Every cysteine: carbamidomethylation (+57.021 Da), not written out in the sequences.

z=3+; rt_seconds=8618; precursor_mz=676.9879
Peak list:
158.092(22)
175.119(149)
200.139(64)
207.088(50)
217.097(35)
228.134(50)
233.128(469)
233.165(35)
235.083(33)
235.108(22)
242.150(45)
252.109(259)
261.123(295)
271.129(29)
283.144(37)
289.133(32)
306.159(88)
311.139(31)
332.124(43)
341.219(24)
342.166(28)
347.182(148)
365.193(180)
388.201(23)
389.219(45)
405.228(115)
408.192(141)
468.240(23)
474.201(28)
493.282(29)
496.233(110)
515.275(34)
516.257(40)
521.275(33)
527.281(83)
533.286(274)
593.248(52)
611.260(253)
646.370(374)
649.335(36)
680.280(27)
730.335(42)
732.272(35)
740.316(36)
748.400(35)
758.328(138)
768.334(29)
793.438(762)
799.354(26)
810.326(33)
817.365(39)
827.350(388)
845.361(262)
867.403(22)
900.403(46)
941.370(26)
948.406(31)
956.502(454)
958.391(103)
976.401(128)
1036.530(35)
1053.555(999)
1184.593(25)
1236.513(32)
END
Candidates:
- HNIMDFSMPYFIQVMR (0.99)
PTMs: none
Intensity explained: 94%
Cleavages seen: 14 of 15
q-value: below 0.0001
Stretches of unproven order: H1-N2
Ion assignments: y1 +R (175.119), y2 +M (306.159), y3 +V (405.228), y4 +Q (533.286), y5 +I (646.370), y6 +F (793.438), y7 +Y (956.502), y8 +P (1053.555), y8++ (527.281), y9 +M (1184.593), b2 +HN (252.109), b3 +I (365.193), b4 +M (496.233), b5 +D (611.260), b6 +F (758.328), b7 +S (845.361), b8 +M (976.401), b10 +PY (1236.513), y1-NH3 (158.092), y2-NH3 (289.133), y3-NH3 (388.201), y4-H2O (515.275), y4-NH3 (516.257), y8-NH3 (1036.530), b2-NH3 (235.083), b3-H2O (347.182), b5-H2O (593.248), b6-H2O (740.316), b7-H2O (827.350), b8-H2O (958.391), a4 (468.240), a6 (730.335), a7 (817.365), a8 (948.406), NI-CO internal (200.139), FS-H2O internal (217.097), NI internal (228.134), PY-CO internal (233.128), FS internal (235.108), IQ internal (242.150), PY internal (261.123), YF-CO internal (283.144), YF internal (311.139), IQV internal (341.219), FIQ internal (389.219), PYF internal (408.192), NIMD internal (474.201), PYFI internal (521.275), PYFIQ internal (649.335), PYFIQV internal (748.400)

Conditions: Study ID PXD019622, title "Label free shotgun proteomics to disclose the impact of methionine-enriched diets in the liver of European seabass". The sample originates from Dicentrarchus labrax. Recorded for this sample: material: liver; time: 85 days of feeding. Enzyme used for proteolysis: trypsin. Measured on Q Exactive.